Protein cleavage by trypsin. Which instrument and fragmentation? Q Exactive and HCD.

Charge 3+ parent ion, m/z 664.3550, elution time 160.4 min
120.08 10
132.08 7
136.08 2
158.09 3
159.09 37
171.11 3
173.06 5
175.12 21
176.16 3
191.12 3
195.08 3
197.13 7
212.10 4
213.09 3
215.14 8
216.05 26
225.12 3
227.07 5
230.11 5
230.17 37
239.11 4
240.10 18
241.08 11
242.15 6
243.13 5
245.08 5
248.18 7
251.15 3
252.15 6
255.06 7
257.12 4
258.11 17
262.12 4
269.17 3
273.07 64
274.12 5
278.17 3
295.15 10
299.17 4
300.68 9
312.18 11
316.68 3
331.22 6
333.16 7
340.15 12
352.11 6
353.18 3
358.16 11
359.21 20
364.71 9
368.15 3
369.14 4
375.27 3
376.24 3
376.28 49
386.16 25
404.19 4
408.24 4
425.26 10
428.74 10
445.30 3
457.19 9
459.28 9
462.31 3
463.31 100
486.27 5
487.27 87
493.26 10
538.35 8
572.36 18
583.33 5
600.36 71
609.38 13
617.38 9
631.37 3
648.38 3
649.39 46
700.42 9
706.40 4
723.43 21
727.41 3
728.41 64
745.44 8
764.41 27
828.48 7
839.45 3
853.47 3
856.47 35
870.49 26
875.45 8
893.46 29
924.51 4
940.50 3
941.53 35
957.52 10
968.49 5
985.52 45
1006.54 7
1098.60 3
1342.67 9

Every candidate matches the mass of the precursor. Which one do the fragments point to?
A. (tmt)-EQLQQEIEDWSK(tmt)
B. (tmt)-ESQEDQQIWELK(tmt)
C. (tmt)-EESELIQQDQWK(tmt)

Choice A, (tmt)-EQLQQEIEDWSK(tmt). b and y ion matches: 14 for A, 2 for B and 2 for C.

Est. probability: 0.99
Fragment matches: 376.28 -> y1, 463.31 -> y2, 649.39 -> y3, 764.41 -> y4, 893.46 -> y5, 1006.54 -> y6, 359.21 -> b1, 487.27 -> b2, 600.36 -> b3, 728.41 -> b4, 856.47 -> b5, 985.52 -> b6, 1098.60 -> b7, 1342.67 -> b9, 445.30 -> y2-H2O, 631.37 -> y3-H2O, 316.68 -> y3-NH3++, 875.45 -> y5-H2O, 583.33 -> b3-NH3, 839.45 -> b5-NH3, 968.49 -> b6-NH3, 331.22 -> a1, 459.28 -> a2, 572.36 -> a3, 700.42 -> a4, 828.48 -> a5, 957.52 -> a6, 215.14 -> EI-CO internal, 225.12 -> EI-H2O internal, 227.07 -> ED-H2O internal, 230.11 -> QE-CO internal, 240.10 -> QE-H2O internal, 242.15 -> QL internal, 243.13 -> EI internal, 245.08 -> ED internal, 257.12 -> QQ internal, 258.11 -> QE internal, 274.12 -> WS internal, 340.15 -> IED-H2O internal, 358.16 -> IED internal, 159.09 -> immonium W, 230.17 -> intact tag